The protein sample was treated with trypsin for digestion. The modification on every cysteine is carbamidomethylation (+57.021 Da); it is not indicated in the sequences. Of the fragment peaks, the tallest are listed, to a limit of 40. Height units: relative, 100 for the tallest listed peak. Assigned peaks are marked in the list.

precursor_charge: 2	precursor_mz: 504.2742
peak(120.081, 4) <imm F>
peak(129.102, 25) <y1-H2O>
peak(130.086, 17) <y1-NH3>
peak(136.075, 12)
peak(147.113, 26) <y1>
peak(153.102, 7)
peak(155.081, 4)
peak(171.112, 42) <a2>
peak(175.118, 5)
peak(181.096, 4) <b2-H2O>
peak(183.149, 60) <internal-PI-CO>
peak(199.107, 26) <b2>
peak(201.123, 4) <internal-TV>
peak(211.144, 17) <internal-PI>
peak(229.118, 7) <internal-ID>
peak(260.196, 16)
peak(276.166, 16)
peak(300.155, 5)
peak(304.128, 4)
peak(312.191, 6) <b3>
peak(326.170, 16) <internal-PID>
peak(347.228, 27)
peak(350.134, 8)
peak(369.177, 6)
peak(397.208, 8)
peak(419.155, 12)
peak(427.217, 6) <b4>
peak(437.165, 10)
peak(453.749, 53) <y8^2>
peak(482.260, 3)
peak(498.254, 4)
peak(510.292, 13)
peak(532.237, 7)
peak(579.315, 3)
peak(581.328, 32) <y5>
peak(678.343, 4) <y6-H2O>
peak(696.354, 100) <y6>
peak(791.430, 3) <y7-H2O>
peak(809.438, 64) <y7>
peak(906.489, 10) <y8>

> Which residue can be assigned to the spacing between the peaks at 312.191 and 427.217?
The spacing of 115.026 matches aspartate (D), whose residue mass is 115.027.

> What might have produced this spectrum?
* TPIDSTVFK | 99%